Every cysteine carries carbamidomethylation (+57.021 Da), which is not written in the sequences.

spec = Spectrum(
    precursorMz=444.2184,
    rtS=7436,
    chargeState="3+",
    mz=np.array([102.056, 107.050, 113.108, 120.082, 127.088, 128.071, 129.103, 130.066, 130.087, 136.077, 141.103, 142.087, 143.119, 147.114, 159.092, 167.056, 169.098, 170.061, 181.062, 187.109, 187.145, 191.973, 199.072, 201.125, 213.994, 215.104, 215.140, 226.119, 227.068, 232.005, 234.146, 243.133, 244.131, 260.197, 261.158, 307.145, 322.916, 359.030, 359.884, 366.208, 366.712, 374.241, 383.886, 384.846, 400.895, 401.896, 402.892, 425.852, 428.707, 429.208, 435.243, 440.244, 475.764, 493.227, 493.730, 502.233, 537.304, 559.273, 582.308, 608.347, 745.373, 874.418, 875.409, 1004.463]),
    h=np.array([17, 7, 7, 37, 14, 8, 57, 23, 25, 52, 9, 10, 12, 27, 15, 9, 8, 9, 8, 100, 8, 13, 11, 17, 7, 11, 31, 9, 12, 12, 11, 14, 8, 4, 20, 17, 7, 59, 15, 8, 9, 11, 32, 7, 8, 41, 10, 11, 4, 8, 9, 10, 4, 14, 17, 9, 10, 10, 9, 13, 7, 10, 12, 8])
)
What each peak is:
147.11	y1
307.15	y2
435.24	y3
582.31	y4
745.37	y5
874.42	y6
502.23	y7^2+
215.10	b2
129.10	y1-18
130.09	y1-17
428.71	y6-18^2+
493.23	y7-18^2+
187.11	a2
102.06	imm. E
120.08	imm. F
136.08	imm. Y
493.73	y7-18^2+ 13C
Proposed sequence: DVIEEYFKCK (prob. 99%)
Mods: only the fixed ones
Chemical formula: C60H91N13O19S
Theoretical neutral mass: 1329.6275 Da
Precursor error: +4.4 ppm
Matched intensity: 41%
Bonds covered: 8 of 9
Species: Homo sapiens
Measured neutral mass: 1329.633 Da

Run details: Material from Homo sapiens was analysed. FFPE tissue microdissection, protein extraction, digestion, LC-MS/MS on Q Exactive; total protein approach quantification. Conditions of this sample: material: colorectal tissue, microdissected cells (FFPE); clinical group: adenoma. Proteolytic enzyme: trypsin. Fragmentation type: HCD.